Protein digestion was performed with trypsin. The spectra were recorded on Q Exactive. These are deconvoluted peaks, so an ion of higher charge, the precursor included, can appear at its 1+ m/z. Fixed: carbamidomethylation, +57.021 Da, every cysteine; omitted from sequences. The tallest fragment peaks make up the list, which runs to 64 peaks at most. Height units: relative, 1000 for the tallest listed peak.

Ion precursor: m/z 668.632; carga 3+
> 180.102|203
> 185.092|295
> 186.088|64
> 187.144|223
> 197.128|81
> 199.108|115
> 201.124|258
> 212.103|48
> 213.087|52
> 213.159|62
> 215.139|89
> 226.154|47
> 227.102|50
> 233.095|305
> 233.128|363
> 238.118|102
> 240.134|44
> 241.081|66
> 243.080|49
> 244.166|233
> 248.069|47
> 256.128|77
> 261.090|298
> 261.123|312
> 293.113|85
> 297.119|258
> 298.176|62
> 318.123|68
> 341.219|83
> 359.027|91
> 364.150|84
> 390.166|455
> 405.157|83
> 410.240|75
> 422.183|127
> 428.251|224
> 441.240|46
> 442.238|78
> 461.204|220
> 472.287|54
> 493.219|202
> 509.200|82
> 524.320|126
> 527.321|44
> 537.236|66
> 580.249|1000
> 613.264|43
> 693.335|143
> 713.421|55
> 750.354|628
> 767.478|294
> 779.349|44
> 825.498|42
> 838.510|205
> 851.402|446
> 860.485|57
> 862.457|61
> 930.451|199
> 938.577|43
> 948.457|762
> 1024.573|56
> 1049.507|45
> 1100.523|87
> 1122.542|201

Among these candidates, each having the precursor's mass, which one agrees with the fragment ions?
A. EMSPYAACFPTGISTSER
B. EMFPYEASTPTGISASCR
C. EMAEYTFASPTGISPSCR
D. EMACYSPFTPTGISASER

Best fit: B

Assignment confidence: confident, 99%
Ion assignments:
422.183 → y3+
493.219 → y4+
580.249 → y5+
693.335 → y6+
750.354 → y7+
851.402 → y8+
948.457 → y9+
1049.507 → y10+
261.090 → b2+
318.123 → y2-NH3+
405.157 → y3-NH3+
930.451 → y9-H2O+
243.080 → b2-H2O+
233.095 → a2+
199.108 → internal TP
201.124 → internal IS
233.128 → internal PY-CO
238.118 → internal PTG-H2O
248.069 → internal SC
256.128 → internal PTG
261.123 → internal PY
293.113 → internal YE
364.150 → internal YEA
390.166 → internal PYE
461.204 → internal PYEA
537.236 → internal FPYE